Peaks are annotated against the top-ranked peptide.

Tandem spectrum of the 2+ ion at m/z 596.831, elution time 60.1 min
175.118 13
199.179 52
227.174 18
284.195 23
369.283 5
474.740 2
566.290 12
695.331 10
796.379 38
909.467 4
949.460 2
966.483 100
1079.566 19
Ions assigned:
ion	m/z
y1	175.118
y4	566.290
y5	695.331
y6	796.379
y7	909.467
y8	966.483
y9	1079.566
b2	227.174
b3	284.195
y8-NH3	949.460
y8-H2O^2	474.740
a2	199.179
Peptide candidates:
1) ILGLTEYLDR (prob. 99%)
Modified residues: none | Molecular formula: C54H89N13O17 | Theoretical neutral mass: 1191.6499 Da | Explained intensity: 98% | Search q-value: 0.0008 | Precursor neutral mass: 1191.647 Da

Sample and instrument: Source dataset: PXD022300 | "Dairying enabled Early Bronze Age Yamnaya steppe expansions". Experimental condition: organism: Homo sapiens; material: dental calculus (ancient). Digestion was done with trypsin. Data were collected on Q Exactive HF.